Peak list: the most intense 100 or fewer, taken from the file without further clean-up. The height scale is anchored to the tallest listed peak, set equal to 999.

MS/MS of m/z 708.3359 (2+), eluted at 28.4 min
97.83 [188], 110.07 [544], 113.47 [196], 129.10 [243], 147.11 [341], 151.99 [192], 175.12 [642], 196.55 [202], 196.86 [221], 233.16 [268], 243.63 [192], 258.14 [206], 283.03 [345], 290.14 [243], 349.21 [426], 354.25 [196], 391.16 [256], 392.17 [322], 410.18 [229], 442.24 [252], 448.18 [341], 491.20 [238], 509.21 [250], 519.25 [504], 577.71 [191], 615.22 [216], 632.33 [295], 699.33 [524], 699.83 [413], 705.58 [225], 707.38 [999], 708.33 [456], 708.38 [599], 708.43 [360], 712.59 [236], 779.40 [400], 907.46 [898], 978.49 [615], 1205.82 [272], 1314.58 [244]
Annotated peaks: y1 +R at 175.12, y2 +D at 290.14, y5 +TGA at 519.25, y6 +I at 632.33, y7 +F at 779.40, y8 +Q at 907.46, y9 +A at 978.49, b6 at 509.21, b6-H2O at 491.20, p-H2O 2+ at 699.33, imm. H at 110.07, p-H2O 2+ iso1 at 699.83
Possible sequences:
#1 EGGGHAQFITGADR	0.99
Formula: C59H90N20O21
Calculated mass: 1414.6589 Da
Mass error: -1.2 ppm
Backbone bonds with an ion: 7 of 13
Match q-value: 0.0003

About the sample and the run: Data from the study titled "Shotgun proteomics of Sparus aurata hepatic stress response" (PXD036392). In terms of species, the sample is from Sparus aurata. Conditions of this sample: material: liver; trial: hypoxia; time: 48 h. Protease for the digest: trypsin. Mass spectrometer used: Q Exactive.